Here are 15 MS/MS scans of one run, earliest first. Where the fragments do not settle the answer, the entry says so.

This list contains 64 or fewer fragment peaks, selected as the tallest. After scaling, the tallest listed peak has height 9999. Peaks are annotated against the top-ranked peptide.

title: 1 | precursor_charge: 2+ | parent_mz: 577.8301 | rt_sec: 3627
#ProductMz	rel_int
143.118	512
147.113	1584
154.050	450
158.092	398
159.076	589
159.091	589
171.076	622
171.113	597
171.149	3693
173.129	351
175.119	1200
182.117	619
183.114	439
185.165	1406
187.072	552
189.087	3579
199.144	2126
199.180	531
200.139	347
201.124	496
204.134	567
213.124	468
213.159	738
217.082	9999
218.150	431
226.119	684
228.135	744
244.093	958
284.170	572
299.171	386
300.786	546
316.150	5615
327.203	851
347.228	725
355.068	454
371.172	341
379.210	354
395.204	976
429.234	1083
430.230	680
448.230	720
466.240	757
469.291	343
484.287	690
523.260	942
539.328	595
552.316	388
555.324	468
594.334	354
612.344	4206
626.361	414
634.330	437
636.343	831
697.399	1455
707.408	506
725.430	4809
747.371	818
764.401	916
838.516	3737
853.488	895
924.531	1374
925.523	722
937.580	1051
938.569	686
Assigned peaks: y1 147.113; y3 347.228; y4 484.287; y5 555.324; y6 612.344; y7 725.430; y8 838.516; y9 937.580; y9++ 469.291; b2 217.082; b3 316.150; b4 429.234; y6-H2O 594.334; a2 189.087; int. LG-CO 143.118; int. LG 171.113; int. SI-CO 173.129; int. SI-H2O 183.114; int. VI-CO 185.165; int. SI 201.124; int. VI 213.159; int. LGAH 379.210
Ranked matches: {"SEVILGAHSIK selected as M+1": 0.90}
From protein: Granzyme A (Gzma, Q8CJF4)
Protein positions: 76-86

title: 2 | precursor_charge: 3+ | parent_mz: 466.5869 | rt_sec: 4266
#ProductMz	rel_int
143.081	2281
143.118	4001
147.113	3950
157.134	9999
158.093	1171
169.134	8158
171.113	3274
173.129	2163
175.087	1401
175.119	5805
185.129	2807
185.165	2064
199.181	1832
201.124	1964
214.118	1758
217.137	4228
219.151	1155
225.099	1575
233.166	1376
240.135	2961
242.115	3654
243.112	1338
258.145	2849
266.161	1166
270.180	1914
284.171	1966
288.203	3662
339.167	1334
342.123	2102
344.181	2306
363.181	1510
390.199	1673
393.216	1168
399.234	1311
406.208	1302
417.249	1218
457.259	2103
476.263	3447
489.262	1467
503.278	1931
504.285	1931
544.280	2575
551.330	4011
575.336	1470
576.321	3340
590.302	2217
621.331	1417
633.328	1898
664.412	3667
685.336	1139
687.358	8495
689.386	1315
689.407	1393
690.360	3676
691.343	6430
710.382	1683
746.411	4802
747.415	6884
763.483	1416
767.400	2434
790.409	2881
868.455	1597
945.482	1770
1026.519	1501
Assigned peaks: y1 147.113; y2 284.171; y6 710.382; y7 767.400; y8 868.455; y10 1026.519; b3 258.145; b8 687.358; y2-H2O 266.161; b3-H2O 240.135
Ranked matches: {"GSILSATGPELSHK selected as M+1": 0.99}
From protein: Solute carrier family 16, member 4 (Slc16a4, A0ABK0LFB5)
Protein positions: 212-225

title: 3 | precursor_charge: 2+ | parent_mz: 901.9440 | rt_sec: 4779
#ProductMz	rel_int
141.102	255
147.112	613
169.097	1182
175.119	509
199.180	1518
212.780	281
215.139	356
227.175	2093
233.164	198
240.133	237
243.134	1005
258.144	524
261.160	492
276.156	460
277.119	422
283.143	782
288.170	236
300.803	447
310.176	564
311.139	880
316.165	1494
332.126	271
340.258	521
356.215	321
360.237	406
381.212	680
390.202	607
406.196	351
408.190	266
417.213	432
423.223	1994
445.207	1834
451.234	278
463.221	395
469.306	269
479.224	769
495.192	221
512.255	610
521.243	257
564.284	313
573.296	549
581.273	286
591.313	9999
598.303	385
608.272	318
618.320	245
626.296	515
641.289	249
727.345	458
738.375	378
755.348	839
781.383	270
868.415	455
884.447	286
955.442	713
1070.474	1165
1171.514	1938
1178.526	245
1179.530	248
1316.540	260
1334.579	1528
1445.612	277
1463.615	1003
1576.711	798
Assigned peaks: y1 175.119; y2 360.237; y4 618.320; y5 781.383; y6 868.415; y7 955.442; y8 1070.474; y9 1171.514; y10 1334.579; y11 1463.615; y12 1576.711; b2 227.175; b3 340.258; b4 469.306; y11-H2O 1445.612; a2 199.180; int. LLE 356.215; int. LEY 406.196
Ranked matches: {"LLLEYTDSSYEEK[+57.0215]R": 0.75}

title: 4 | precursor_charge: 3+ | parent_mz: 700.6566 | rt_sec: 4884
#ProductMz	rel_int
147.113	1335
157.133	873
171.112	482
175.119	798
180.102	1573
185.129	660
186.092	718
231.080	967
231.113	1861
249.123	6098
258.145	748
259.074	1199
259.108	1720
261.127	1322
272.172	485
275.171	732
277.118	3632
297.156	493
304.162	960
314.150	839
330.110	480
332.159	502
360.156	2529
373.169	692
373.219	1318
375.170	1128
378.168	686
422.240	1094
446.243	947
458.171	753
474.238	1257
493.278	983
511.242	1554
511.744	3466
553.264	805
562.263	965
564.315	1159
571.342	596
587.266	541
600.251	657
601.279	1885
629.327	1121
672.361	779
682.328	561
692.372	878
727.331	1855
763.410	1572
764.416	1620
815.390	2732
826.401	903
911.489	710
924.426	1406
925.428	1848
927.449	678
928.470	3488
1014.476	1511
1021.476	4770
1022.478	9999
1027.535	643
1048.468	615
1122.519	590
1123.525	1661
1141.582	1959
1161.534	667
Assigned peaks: y1 175.119; y3 373.219; y6 727.331; y7 826.401; y8 927.449; y9 1014.476; b2 185.129; a2 157.133
Ranked matches: {"LAQTNDM[+15.9949]FFSTVGC[+57.0215]HPTR selected as M+2": 0.90}

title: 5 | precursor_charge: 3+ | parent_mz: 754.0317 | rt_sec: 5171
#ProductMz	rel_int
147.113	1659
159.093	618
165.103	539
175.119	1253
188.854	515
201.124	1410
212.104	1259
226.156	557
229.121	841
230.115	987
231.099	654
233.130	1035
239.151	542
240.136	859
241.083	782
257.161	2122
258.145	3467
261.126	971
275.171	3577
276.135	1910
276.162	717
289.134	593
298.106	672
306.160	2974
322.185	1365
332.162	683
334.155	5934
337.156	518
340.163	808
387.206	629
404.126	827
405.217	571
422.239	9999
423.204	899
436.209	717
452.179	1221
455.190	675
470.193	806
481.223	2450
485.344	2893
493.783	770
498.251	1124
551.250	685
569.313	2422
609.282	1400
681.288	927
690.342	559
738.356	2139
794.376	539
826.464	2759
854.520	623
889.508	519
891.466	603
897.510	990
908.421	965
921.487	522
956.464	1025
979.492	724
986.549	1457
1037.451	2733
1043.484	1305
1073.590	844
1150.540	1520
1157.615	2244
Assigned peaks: y1 147.113; y4 485.344; y7 826.464; y8 897.510; y10 1157.615; b2-H2O 241.083; b3-H2O 298.106; a2 231.099
Ranked matches: {"EQ[+0.9840]GATVLC[+57.0215]GGEPYAPEDPKLK": 0.85}
From protein: 4-trimethylaminobutyraldehyde dehydrogenase (Aldh9a1, Q9JLJ3)
Protein positions: 348-368

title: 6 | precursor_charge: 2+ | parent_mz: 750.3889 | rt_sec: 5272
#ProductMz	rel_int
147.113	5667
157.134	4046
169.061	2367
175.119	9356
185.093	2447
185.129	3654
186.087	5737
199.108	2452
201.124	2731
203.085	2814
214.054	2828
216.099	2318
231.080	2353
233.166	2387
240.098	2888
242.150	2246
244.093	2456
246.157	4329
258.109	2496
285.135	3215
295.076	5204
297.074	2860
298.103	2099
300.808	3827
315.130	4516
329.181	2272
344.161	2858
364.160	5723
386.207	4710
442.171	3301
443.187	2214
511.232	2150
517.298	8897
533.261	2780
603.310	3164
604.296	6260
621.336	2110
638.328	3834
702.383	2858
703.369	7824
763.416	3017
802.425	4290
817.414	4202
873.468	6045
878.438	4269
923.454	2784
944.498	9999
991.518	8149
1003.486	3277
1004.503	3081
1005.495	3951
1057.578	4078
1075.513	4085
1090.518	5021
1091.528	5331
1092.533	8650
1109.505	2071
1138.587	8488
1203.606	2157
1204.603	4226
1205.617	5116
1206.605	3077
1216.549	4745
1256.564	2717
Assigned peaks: y1 147.113; y4 533.261; y5 604.296; y6 703.369; y7 802.425; y8 873.468; y9 944.498; y10 1057.578; b2 186.087; b3 315.130; b4 443.187; y3-H2O 386.207; b2-NH3 169.061; b3-NH3 298.103; int. AAV 242.150
Ranked matches: {"ANEQLAAVVAET[+27.9949]QK": 0.85}
From protein: Arginase-1 (Arg1, P07824)
Protein positions: 76-89

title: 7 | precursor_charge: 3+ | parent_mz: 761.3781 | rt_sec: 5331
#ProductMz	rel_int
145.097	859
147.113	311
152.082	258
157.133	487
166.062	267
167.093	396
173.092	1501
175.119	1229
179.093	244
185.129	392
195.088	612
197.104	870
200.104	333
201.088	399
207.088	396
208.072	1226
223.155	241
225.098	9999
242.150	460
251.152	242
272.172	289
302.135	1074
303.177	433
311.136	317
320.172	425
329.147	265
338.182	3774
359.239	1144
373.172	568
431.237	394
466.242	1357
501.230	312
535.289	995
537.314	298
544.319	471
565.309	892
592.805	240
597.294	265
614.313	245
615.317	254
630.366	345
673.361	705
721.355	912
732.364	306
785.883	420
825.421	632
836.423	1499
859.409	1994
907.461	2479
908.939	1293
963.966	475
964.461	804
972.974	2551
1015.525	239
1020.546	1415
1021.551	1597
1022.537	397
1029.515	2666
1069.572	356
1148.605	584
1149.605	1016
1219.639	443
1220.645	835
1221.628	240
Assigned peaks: y1 175.119; y3 359.239; y5 630.366; y9 1069.572; y9++ 535.289; y10++ 592.805; y13++ 721.355; y14++ 785.883; y15++ 859.409; y16++ 908.939; y17++ 972.974; y18++ 1029.515; y19+++ 732.364; b2 225.098; b3 338.182; b4 466.242; b5 565.309; y7-NH3 825.421; y17-H2O++ 963.966; y17-NH3++ 964.461; b2-H2O 207.088; b3-H2O 320.172; a2 197.104; a5 537.314; int. AL-CO 157.133; int. AE-CO 173.092; int. AL 185.129; int. AE 201.088; int. HI-CO 223.155; int. IQ 242.150; int. HI 251.152
Ranked matches: {"SHIQVFEGAEDNLPDRDALR": 0.99}
From protein: Glycerate kinase (Glyctk, Q0VGK3)
Protein positions: 134-153

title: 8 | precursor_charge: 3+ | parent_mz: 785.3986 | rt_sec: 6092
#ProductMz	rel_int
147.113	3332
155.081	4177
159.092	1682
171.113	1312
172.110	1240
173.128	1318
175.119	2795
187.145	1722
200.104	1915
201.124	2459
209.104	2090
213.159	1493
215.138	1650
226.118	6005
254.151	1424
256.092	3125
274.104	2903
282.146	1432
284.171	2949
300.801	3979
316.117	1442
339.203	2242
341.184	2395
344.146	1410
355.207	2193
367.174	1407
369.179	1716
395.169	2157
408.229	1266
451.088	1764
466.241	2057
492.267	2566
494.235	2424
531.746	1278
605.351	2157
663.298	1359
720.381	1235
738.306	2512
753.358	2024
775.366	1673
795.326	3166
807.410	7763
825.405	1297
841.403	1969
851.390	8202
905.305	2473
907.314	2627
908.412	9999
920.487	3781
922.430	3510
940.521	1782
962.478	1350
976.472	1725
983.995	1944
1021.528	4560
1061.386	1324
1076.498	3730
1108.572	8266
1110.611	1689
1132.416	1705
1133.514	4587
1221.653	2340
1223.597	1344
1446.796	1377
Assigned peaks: y1 147.113; y2 284.171; y3 355.207; y4 492.267; y5 605.351; y6 720.381; y7 807.410; y8 920.487; y9 1021.528; y10 1108.572; y11 1221.653; b4 395.169; b5 494.235; b7 795.326; b8 908.412; b10++ 531.746; b11 1133.514; a4 367.174; a5 466.241; int. PGA 226.118; int. LPGA 339.203
Ranked matches: {"AADHVE[+57.0215]DLPGALSTLSDLHAHK": 0.40, "AADHVED[+57.0215]LPGALSTLSDLHAHK": 0.30}
Too few site-determining ions to place the modification firmly.

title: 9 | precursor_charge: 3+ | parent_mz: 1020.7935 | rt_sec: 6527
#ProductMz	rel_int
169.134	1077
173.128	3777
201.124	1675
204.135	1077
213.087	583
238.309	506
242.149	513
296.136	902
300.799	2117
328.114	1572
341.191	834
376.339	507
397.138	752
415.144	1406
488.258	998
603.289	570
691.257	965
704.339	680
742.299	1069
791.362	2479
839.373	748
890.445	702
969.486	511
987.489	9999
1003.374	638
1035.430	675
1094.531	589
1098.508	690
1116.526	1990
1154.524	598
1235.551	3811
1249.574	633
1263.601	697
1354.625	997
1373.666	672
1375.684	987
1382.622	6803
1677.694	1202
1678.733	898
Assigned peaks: y2 204.135; y3 341.191; y4 488.258; y5 603.289; y6 704.339; y7 791.362; y8 890.445; y9 987.489; y10 1116.526; y11 1263.601; y15++ 839.373; b2 201.124; b10 1235.551; b11 1382.622; y9-H2O 969.486; y10-H2O 1098.508; a2 173.128; a11 1354.625; int. PD 213.087; int. PDD 328.114; int. PDDS 415.144; int. PDDSFE 691.257
Ranked matches: {"TVLDNERDYEFPDDSFEPVSTDFHGK selected as M+1": 0.99}
From protein: ATP-binding cassette, subfamily A (ABC1), member 8a (Abca8a, D3ZCF8)
Protein positions: 458-483

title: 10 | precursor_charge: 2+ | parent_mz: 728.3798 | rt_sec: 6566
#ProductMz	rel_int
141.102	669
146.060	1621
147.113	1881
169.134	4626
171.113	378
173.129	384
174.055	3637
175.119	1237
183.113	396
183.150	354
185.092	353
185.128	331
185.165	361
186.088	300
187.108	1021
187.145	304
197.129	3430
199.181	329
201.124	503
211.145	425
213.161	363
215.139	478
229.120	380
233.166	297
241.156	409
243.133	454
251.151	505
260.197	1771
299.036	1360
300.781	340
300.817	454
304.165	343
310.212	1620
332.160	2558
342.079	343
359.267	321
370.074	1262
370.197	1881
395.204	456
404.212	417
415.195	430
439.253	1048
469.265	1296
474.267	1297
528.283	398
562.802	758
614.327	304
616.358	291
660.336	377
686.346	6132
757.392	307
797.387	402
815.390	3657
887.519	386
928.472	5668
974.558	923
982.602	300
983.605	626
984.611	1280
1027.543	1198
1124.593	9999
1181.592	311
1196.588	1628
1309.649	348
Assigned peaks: y1 175.119; y4 474.267; y6 686.346; y7 815.390; y8 928.472; y9 1027.543; y10 1124.593; y10++ 562.802; b2 332.160; b4 528.283; y7-H2O 797.387; a2 304.165; int. PV-CO 169.134; int. VA 171.113; int. VL-CO 185.165; int. PV 197.129; int. EV-CO 201.124; int. VL 213.161; int. LE-CO 215.139; int. EV 229.120; int. LE 243.133; int. PVL 310.212; int. W[+31.9898]PV 415.195; int. PVLE 439.253
Ranked matches: {"LW[+31.9898]PVLEPDEVAR": 0.90}
From protein: 17-beta-hydroxysteroid dehydrogenase 13 (Hsd17b13, Q5M875)
Protein positions: 233-244

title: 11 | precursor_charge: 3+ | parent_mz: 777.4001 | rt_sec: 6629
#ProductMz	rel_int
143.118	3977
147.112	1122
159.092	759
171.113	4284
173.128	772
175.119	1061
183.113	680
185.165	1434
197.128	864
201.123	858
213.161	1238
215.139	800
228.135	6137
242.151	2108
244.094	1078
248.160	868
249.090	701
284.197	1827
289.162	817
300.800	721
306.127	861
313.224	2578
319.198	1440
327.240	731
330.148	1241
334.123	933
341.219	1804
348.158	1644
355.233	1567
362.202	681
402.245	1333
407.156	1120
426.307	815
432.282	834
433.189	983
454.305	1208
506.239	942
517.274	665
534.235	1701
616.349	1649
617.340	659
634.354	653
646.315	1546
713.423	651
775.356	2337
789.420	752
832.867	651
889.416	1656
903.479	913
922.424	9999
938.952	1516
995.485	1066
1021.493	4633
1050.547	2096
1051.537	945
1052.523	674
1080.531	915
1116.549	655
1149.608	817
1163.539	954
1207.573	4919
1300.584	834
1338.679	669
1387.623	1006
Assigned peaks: y1 147.112; y2 248.160; y3 319.198; y4 432.282; y5 634.354; y9 1163.539; y10 1300.584; y11 1387.623; y13++ 832.867; y14++ 889.416; y15++ 938.952; y16++ 995.485; y18++ 1080.531; b2 171.113; b3 228.135; b4 341.219; b5 454.305; y5-H2O 616.349; y5-NH3 617.340; a2 143.118; a4 313.224; a5 426.307; int. AGL 242.151; int. GLL 284.197; int. AGLL 355.233; immonium W 159.092
Ranked matches: {"VAGLLVLNYSHDYNHW[+15.9949]LATK": 0.90}
From protein: Carbamoyl-phosphate synthase [ammonia], mitochondrial (Cps1, P07756)
Protein positions: 128-147

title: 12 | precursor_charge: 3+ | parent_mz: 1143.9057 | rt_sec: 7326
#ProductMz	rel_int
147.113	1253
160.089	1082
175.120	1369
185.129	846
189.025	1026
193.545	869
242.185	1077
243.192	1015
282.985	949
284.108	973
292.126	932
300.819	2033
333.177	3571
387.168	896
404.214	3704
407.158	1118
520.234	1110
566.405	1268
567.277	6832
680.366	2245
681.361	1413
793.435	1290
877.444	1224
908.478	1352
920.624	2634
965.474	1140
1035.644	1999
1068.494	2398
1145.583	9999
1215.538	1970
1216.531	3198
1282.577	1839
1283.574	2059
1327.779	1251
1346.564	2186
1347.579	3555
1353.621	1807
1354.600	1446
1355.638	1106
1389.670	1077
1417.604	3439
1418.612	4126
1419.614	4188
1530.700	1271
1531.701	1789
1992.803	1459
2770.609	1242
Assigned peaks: y1 147.113; y3 333.177; y4 404.214; y5 567.277; y6 680.366; y7 793.435; y8 908.478; y9 1068.494; y10 1215.538; y11 1346.564; y12 1417.604; y13 1530.700; b2 242.185; b5 566.405; b9 920.624; b10 1035.644; y11-CH4SO 1282.577; y12-CH4SO 1353.621; int. N[+0.9840]GYA 407.158; y11-CH4SO isotope 1283.574; y12 isotope 1418.612; y12 2nd isotope 1419.614; y13 isotope 1531.701
Ranked matches: {"IKKPVIAAVN[+0.9840]GYALGGGC[+57.0215]ELAMM[+15.9949]C[+57.0215]DIIYAGEK": 0.80, "IKKPVIAAVNGYALGGGC[+57.0215]ELAMM[+15.9949]C[+57.0215]DIIYAGEK selected as M+1": 0.05}
A deamidated peptide is hard to tell from a heavier isotope of the unmodified one.
From protein: Enoyl-CoA hydratase, mitochondrial (Echs1, P14604)
Protein positions: 126-157

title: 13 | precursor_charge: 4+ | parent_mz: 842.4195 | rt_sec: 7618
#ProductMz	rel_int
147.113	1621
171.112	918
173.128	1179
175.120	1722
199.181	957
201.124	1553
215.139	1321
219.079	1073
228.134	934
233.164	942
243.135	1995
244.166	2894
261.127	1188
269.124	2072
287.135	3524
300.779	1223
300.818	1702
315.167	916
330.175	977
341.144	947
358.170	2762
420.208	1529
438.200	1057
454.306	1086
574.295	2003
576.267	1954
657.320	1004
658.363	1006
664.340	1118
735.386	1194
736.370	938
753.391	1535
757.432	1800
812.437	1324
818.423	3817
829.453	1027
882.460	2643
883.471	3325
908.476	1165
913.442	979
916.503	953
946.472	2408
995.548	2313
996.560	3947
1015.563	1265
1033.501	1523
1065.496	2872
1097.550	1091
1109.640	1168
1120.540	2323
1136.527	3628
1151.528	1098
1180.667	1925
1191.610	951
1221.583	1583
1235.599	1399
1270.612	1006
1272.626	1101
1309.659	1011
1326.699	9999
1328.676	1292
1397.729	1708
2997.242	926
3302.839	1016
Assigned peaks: y1 147.113; y4 420.208; y8 818.423; y10 1065.496; y11 1136.527; y12 1235.599; b6 658.363; b7 757.432
Ranked matches: {"NHPVPIVAM[+15.9949]VN[+0.9840]GLATAAGC[+57.0215]QLVASC[+57.0215]DIAVASDK": 0.80, "NHPVPIVAM[+15.9949]VNGLATAAGC[+57.0215]QLVASC[+57.0215]DIAVASDK selected as M+1": 0.05}
A deamidated peptide is hard to tell from a heavier isotope of the unmodified one.
From protein: Enoyl-CoA hydratase domain-containing protein 3, mitochondrial (Echdc3, Q3MIE0)
Protein positions: 137-169

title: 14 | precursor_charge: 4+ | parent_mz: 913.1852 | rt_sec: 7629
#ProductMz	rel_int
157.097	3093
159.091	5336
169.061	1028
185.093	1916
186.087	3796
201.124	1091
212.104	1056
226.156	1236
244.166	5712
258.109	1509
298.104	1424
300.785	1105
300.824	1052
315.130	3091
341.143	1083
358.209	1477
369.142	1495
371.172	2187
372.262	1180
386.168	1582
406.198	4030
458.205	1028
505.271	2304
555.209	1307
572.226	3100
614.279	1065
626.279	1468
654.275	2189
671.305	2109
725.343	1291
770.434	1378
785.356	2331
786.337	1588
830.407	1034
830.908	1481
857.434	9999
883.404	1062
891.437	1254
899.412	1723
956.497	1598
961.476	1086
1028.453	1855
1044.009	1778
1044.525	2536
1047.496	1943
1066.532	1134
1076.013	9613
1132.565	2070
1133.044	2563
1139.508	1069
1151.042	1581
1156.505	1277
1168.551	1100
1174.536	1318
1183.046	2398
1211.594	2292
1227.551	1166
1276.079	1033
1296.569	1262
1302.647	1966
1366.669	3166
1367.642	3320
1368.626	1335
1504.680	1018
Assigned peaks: y2 244.166; y3 372.262; y11 1366.669; y14++ 830.407; y16++ 961.476; y18++ 1047.496; y19++ 1076.013; y20++ 1132.565; y22++ 1211.594; b2 186.087; b3 315.130; b4 386.168; b6 572.226; b7 671.305; b8 786.337; b9 899.412; b10 1028.453; b11 1156.505; b12 1227.551; y2-H2O 226.156; y19-CH4SO++ 1044.009; b2-NH3 169.061; b3-NH3 298.104; b4-NH3 369.142; b6-NH3 555.209; b7-NH3 654.275; b13-H2O 1296.569; int. VG 157.097; int. EQ 258.109; y14++ isotope 830.908
Ranked matches: {"ANEAGEVDLEQASALGGDYVGVHPM[+15.9949]GLFC[+57.0215]C[+57.0215]LKPK selected as M+1": 0.95}

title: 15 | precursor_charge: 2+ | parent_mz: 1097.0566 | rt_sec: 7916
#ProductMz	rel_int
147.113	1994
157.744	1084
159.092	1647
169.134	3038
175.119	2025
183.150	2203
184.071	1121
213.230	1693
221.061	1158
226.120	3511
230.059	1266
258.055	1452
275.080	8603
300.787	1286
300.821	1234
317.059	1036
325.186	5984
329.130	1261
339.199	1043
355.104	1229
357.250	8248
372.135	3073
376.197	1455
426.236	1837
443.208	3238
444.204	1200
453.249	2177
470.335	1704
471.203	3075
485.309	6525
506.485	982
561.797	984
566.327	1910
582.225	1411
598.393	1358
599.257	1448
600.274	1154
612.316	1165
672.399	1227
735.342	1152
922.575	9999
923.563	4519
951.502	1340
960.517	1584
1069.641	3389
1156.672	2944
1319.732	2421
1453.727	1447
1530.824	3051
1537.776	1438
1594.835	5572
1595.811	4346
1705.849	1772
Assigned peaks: y1 147.113; y3 357.250; y4 470.335; y5 598.393; y8 922.575; y9 1069.641; y10 1156.672; y11 1319.732; y14 1594.835; b2 275.080; b3 372.135; b4 471.203; b5 599.257; y14-CH4SO 1530.824; y15-NH3 1705.849; y17-NH3++ 951.502; b2-NH3 258.055; b3-NH3 355.104; a4 443.208; int. PQ 226.120; int. PVQ 325.186; int. PQVQ 453.249; int. PQVQL 566.327
Ranked matches: {"C[+57.0215]NPVQGAM[+15.9949]YSFPQVQLPLK": 0.90}
From protein: Alanine aminotransferase 1 (Gpt, P25409)
Protein positions: 405-423

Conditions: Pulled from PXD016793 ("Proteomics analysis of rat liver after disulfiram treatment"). Species: Rattus norvegicus. Recorded for this sample: strain: Sprague-Dawley; material: liver; treatment: none (standard diet alone); dose: 0 mg/kg body weight; medium: standard diet; time: 12 weeks. Proteins were digested with trypsin. Peptides were fragmented with HCD and the spectra were recorded on Q Exactive.